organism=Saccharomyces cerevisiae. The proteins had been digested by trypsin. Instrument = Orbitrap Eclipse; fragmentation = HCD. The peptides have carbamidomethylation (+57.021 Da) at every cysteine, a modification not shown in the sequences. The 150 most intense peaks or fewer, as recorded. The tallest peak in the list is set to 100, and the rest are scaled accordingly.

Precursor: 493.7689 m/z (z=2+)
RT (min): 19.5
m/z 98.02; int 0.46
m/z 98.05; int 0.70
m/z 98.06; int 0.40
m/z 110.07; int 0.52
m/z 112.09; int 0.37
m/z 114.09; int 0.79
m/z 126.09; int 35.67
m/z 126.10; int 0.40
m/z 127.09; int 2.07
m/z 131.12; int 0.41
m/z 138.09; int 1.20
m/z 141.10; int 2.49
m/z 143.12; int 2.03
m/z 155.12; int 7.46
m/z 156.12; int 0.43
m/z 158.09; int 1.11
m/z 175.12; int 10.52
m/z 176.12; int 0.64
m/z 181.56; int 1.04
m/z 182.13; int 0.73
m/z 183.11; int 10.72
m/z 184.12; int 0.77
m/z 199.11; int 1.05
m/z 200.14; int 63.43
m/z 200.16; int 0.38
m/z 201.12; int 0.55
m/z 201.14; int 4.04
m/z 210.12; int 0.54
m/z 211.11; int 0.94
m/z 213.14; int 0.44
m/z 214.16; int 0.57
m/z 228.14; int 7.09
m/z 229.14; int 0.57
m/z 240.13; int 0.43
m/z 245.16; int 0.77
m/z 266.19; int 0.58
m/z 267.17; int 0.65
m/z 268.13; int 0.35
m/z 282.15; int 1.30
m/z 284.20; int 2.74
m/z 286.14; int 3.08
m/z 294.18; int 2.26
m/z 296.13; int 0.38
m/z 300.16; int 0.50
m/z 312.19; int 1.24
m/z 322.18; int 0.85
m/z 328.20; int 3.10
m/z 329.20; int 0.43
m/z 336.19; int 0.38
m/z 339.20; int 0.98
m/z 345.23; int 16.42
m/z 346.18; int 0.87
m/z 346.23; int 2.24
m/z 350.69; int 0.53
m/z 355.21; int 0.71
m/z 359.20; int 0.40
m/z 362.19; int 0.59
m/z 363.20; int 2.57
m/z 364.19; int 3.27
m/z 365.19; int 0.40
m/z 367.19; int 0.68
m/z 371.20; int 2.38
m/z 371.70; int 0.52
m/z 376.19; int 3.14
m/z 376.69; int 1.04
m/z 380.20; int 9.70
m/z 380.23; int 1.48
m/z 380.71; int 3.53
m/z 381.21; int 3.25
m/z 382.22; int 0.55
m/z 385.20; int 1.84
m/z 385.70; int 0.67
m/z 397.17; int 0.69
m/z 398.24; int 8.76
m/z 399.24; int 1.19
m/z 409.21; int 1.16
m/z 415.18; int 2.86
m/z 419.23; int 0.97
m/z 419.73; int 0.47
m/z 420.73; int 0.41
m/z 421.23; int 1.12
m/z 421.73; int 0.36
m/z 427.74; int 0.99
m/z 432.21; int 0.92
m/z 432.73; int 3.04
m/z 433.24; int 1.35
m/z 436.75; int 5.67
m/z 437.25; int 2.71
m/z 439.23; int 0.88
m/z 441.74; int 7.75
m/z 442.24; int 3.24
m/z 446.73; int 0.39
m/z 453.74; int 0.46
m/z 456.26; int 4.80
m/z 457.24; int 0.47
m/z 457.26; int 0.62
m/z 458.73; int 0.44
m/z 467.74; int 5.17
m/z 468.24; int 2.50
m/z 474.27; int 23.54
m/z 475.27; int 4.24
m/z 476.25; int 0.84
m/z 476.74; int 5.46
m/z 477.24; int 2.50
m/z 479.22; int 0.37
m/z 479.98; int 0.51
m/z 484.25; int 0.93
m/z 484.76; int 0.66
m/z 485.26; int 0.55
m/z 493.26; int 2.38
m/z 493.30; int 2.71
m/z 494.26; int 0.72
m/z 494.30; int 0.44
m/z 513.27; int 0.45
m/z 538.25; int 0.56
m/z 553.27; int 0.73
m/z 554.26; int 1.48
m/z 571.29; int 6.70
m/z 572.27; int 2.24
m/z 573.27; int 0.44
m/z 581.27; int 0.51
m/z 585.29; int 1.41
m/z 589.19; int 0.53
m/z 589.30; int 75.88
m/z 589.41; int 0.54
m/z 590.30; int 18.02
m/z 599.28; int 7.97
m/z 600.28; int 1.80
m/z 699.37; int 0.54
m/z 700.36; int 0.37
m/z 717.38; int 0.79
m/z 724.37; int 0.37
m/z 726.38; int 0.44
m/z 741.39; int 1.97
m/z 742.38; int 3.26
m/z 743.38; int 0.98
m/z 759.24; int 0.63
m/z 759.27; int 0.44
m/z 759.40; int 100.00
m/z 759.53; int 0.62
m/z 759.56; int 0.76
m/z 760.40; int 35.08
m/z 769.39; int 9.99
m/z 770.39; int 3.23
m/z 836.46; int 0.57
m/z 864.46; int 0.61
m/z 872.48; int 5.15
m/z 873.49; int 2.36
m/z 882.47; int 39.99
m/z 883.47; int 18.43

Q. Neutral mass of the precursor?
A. Evaluating 2 × (m/z − 1.00728) gives 985.523 Da.

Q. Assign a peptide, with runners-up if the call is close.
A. NLK(+42.01)DEK(+42.01)R (confidence 90%)

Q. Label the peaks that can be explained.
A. 175.12 y1 | 345.23 y2 | 474.27 y3 | 589.30 y4 | 759.40 y5 | 380.20 y5^2 | 872.48 y6 | 436.75 y6^2 | 228.14 b2 | 398.24 b3 | 513.27 b4 | 158.09 y1-NH3 | 328.20 y2-NH3 | 456.26 y3-H2O | 457.24 y3-NH3 | 571.29 y4-H2O | 572.27 y4-NH3 | 741.39 y5-H2O | 742.38 y5-NH3 | 371.20 y5-H2O^2 | 427.74 y6-H2O^2 | 210.12 b2-H2O | 211.11 b2-NH3 | 380.23 b3-H2O | 381.21 b3-NH3 | 200.14 a2 | 484.76 prec-H2O^2 | 282.15 internal EK(+42.01)-H2O | 284.20 internal LK(+42.01) | 286.14 internal K(+42.01)D | 300.16 internal EK(+42.01) | 397.17 internal K(+42.01)DE-H2O | 415.18 internal K(+42.01)DE | 585.29 internal K(+42.01)DEK(+42.01) | 112.09 imm. R-NH3 | 126.09 imm. K(ac)-NH3 | 143.12 imm. K(ac) | 127.09 imm. K(ac)-NH3 isotope | 176.12 y1 isotope | 201.14 a2 isotope | 229.14 b2 isotope | 329.20 y2-NH3 isotope | 346.23 y2 isotope | 371.70 y5-H2O^2 isotope | 380.71 y5^2 isotope | 382.22 b3-NH3 isotope | 399.24 b3 isotope | 437.25 y6^2 isotope | 457.26 y3-H2O isotope | 475.27 y3 isotope | 573.27 y4-NH3 isotope | 590.30 y4 isotope | 743.38 y5-NH3 isotope | 760.40 y5 isotope | 873.49 y6 isotope

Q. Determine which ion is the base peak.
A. At m/z 759.40: y5, corresponding to the last 5 residues (KDEKR), charge 1+.